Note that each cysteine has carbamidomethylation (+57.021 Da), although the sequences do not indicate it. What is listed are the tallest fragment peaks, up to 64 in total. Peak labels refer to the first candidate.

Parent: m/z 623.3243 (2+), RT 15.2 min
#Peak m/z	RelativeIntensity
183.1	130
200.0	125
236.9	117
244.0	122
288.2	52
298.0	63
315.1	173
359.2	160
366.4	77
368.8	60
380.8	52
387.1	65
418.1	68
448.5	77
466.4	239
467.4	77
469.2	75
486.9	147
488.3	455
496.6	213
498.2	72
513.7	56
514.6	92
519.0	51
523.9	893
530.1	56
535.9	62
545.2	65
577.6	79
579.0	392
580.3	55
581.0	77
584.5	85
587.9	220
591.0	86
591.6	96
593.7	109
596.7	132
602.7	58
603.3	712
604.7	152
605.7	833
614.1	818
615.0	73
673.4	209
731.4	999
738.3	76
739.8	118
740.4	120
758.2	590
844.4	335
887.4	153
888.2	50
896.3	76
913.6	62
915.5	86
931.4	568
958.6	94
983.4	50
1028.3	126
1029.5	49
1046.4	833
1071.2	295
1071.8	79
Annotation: 731.4 is y6+, 523.9 is y9++, 1046.4 is y9+, 614.1 is precursor-H2O++, 603.3 is y5+, 758.2 is b7+, 931.4 is y8+, 488.3 is y4+, 844.4 is y7+, 466.4 is y8++, 587.9 is y10++, 315.1 is b3+, 359.2 is y3+, 887.4 is b8+, 183.1 is b2-NH3+, 200.0 is b2+, 740.4 is b7-H2O+, 958.6 is b9+, 366.4 is y6++, 498.2 is b5-NH3+, 298.0 is b3-NH3+, 913.6 is y8-H2O+, 288.2 is y2+, 888.2 is b8+ iso1
Rank 1: AQDSIKDEAIR
P(correct): 0.99
Modified residues: none; Elemental formula: C51H88N16O20; Error: -1.6 ppm; Bond coverage: 9 of 10; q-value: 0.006; Protein: Small ribosomal subunit protein uS2 (rpsB, A0A2T5IKB4); Protein positions: 76-86; Organism: Trichococcus patagoniensis

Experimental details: Sample origin: Trichococcus patagoniensis. Sample details: strain: DSM 18806T; material: cells; treatment: growth at 30 °C; extract: French press lysate, in-gel tryptic digest; fraction: gel slice c. Protein cleavage by trypsin. Instrument and fragmentation method: LTQ Orbitrap, CID. Low-resolution MS/MS; allow 0.5 m/z on fragment masses.